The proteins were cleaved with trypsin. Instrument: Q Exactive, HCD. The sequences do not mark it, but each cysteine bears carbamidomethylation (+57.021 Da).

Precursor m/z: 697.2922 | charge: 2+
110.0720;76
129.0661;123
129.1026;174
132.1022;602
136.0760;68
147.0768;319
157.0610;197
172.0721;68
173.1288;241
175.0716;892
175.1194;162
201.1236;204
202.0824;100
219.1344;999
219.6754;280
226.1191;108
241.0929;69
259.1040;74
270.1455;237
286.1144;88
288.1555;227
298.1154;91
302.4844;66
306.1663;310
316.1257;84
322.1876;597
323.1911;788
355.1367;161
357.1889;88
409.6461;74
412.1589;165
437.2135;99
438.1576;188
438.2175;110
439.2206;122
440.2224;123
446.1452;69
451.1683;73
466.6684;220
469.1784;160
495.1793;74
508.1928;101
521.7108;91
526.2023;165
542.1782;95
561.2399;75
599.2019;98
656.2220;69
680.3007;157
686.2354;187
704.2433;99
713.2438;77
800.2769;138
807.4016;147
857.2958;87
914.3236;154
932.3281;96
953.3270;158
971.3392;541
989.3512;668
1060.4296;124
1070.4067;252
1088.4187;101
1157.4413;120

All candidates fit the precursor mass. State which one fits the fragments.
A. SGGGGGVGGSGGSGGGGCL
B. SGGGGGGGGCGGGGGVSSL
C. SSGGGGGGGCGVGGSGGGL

Option: B; peptide: SGGGGGGGGCGGGGGVSSL. Matching b and y ions: 4 for A, 10 for B and 2 for C.

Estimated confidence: 0.99
Fragment ions:
* 132.1022 = y1+
* 219.1344 = y2+
* 306.1663 = y3+
* 202.0824 = b3+
* 259.1040 = b4+
* 316.1257 = b5+
* 704.2433 = b10+
* 932.3281 = b14+
* 989.3512 = b15+
* 1088.4187 = b16+
* 201.1236 = y2-H2O+
* 288.1555 = y3-H2O+
* 241.0929 = b4-H2O+
* 298.1154 = b5-H2O+
* 355.1367 = b6-H2O+
* 412.1589 = b7-H2O+
* 469.1784 = b8-H2O+
* 526.2023 = b9-H2O+
* 686.2354 = b10-H2O+
* 800.2769 = b12-H2O+
* 857.2958 = b13-H2O+
* 914.3236 = b14-H2O+
* 971.3392 = b15-H2O+
* 1070.4067 = b16-H2O+
* 1157.4413 = b17-H2O+
* 1060.4296 = a16+
* 147.0768 = int SS-CO
* 157.0610 = int SS-H2O
* 172.0721 = int GGG
* 175.0716 = int SS